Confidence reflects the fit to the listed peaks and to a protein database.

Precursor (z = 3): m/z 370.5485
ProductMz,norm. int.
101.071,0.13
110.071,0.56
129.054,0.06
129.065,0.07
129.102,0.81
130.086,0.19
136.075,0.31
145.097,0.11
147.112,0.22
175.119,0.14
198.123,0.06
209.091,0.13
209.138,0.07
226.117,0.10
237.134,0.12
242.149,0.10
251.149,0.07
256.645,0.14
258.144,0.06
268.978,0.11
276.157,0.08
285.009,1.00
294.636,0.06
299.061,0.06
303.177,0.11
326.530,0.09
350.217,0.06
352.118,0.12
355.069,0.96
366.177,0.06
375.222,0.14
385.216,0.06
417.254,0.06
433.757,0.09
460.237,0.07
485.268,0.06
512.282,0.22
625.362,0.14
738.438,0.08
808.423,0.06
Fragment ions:
* 147.112 = y1 +K
* 276.157 = y2 +E
* 375.222 = y3 +V
* 512.282 = y4 +H
* 256.645 = y4^2
* 625.362 = y5 +L
* 738.438 = y6 +L
* 433.757 = y8^2 +GA
* 485.268 = b5
* 129.102 = y1-H2O
* 130.086 = y1-NH3
* 258.144 = y2-H2O
* 226.117 = b2-H2O
* 242.149 = GAL internal
* 350.217 = LHV internal
* 366.177 = HVE internal
* 110.071 = Imm-H
Leading candidate: DKGALLHVEK
Assignment confidence: 0.99
Mods: none | Chemical formula: C49H84N14O15 | Monoisotopic mass: 1108.6241 Da | Precursor error: -0.3 ppm | Explained intensity: 44% | Backbone bonds with an ion: 7 of 9 | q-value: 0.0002 | Precursor neutral mass: 1108.624 Da | Order taken from the database: D1-K2, G3-A4

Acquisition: Protein digestion was performed with trypsin. MS instrument: Q Exactive HF.